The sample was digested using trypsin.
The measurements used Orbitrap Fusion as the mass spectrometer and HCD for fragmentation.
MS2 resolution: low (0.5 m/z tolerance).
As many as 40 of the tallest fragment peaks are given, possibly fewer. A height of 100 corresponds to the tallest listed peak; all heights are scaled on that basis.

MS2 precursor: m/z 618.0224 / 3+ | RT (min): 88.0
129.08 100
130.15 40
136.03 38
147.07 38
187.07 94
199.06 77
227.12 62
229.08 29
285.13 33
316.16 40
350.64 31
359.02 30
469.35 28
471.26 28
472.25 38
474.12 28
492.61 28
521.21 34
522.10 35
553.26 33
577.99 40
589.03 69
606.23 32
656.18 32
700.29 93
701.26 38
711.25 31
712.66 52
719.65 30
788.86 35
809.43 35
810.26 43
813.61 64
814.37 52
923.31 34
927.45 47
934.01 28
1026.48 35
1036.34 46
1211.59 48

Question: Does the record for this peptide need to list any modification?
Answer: No, none to report.

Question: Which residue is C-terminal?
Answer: R = arginine.

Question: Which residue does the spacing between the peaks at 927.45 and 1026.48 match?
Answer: gap=99.03; residue=valine (V); residue mass=99.07

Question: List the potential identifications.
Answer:
- LLSDLVGKVLNPEDIAR (prob. 99%)

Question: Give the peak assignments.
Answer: a2 = 199.06, b2 = 227.12, y2-NH3 = 229.08, y6++ = 350.64, y13-H2O+++ = 469.35, y4 = 474.12, y10++ = 577.99, y11++ = 606.23, y12++ = 656.18, y6 = 700.29, y6 isotope = 701.26, y13++ = 712.66, y15++ = 813.61, y7 = 814.37, y8 = 927.45, y9 = 1026.48, y11 = 1211.59

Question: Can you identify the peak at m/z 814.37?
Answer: Peak at m/z 814.37, assigned y7: the last 7 residues (NPEDIAR), charge 1+.

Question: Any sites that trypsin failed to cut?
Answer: 1 altogether: after K8.